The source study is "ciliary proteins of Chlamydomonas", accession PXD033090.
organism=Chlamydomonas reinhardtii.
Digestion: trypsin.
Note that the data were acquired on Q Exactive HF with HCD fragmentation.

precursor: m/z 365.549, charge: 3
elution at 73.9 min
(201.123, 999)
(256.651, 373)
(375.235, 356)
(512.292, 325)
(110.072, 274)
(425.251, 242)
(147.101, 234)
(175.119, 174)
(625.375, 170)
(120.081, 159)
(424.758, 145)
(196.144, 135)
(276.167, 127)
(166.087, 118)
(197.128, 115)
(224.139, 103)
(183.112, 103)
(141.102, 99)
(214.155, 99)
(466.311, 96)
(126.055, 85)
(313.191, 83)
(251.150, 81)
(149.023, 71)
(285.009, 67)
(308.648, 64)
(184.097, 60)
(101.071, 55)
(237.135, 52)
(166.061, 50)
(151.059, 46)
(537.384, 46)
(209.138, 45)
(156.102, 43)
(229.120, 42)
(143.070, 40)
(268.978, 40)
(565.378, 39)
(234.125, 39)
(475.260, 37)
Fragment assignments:
y1 +R: 175.119
y2 +T: 276.167
y3 +V: 375.235
y4 +H: 512.292
y4++: 256.651
y5 +L: 625.375
y5++: 313.191
b2 +DL: 229.120
y7-H2O++: 424.758
y7-NH3++: 425.251
a2: 201.123
internal HV-CO: 209.138
internal HV: 237.135
internal LH: 251.150
immonium Q: 101.071
immonium H: 110.072
Best hit: DLQLLHVTR, firm
PTMs: none
Molecular formula: C48H83N15O14
Calculated monoisotopic mass: 1093.6244 Da